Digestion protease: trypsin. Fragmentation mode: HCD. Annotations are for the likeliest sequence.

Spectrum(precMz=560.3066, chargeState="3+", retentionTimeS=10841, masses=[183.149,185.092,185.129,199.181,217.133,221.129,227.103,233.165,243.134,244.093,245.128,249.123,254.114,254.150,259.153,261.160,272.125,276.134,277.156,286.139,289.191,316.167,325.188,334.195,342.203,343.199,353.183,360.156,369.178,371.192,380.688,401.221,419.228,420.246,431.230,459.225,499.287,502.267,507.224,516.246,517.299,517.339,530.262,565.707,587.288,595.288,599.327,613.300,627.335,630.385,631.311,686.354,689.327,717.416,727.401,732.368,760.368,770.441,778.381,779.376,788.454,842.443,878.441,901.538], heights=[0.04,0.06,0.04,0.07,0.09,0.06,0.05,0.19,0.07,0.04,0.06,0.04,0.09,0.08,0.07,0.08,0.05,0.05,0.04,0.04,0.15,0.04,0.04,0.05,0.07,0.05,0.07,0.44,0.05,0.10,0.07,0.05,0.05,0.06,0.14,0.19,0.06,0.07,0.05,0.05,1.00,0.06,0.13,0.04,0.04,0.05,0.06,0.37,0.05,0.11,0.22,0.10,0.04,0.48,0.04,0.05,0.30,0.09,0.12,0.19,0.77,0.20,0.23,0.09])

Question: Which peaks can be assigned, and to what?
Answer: 185.092 = int. PS; 185.129 = int. IA; 217.133 = a2; 221.129 = int. TF-CO; 233.165 = int. FI-CO; 245.128 = b2; 249.123 = int. TF; 254.114 = int. PSS-H2O; 259.153 = y5^2; 261.160 = int. FI; 272.125 = int. PSS; 286.139 = int. DVA; 360.156 = b3; 371.192 = int. PSSV; 419.228 = int. VATF; 420.246 = y4; 431.230 = a4; 459.225 = b4; 499.287 = y5-H2O; 502.267 = a5; 517.299 = y5; 530.262 = b5; 613.300 = b6-H2O; 630.385 = y6; 631.311 = b6; 717.416 = y7; 760.368 = b7-H2O; 770.441 = y8-H2O; 778.381 = b7; 788.454 = y8; 901.538 = y9

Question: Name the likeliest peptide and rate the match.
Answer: PFDVATFIASLPSSVK (0.99)

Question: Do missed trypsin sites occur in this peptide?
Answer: None present.

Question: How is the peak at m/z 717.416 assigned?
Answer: The ion y7 accounts for m/z 717.416: the last 7 residues (SLPSSVK), charge 1+.

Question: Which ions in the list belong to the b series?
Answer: b2, b3, b4, b5, b6 and b7.

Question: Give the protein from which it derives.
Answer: Pyruvate flavodoxin/ferrodoxin oxidoreductase (nifJ, Q8KC02), residues 307 to 322.